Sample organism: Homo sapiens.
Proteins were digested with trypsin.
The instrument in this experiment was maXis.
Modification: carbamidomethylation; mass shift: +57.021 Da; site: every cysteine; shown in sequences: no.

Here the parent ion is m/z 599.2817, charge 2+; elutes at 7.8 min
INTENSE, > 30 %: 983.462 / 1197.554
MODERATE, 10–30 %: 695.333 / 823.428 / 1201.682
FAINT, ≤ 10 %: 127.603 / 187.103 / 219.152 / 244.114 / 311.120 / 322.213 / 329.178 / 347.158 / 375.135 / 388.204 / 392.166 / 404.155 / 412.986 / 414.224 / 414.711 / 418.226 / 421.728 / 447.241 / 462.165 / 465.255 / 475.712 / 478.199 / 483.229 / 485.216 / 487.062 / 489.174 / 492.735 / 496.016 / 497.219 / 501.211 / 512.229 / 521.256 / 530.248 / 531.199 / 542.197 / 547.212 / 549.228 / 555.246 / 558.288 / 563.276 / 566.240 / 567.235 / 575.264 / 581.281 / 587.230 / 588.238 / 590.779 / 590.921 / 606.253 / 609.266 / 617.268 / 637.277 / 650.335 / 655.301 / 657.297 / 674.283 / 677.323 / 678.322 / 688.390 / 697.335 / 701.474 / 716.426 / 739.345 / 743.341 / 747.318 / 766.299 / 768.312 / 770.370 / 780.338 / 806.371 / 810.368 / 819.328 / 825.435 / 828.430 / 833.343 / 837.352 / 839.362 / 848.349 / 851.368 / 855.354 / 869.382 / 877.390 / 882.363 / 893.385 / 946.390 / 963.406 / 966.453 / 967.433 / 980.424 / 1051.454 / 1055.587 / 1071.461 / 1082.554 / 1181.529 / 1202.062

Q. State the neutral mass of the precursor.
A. With 1.00728 as the proton mass, (m/z − 1.00728) × 2 = 1196.549 Da.

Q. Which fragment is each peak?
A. 418.23 y(4), 695.33 y(6), 823.43 y(7), 983.46 y(8), 375.14 b(3), 617.27 b(5), 780.34 b(6), 851.37 b(7), 980.42 b(8), 1051.45 b(9), 329.18 y(3)-H2O, 563.28 y(5)-H2O, 677.32 y(6)-H2O, 678.32 y(6)-NH3, 966.45 y(8)-NH3, 483.23 y(8)-H2O++, 485.22 b(4)-H2O, 963.41 b(8)-NH3, 590.78 prec-NH3++, 1197.55 prec, 388.20 int(VCK), 566.24 int(CKNY)

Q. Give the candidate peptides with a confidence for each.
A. DVCKNYAEAK
Confidence: 0.99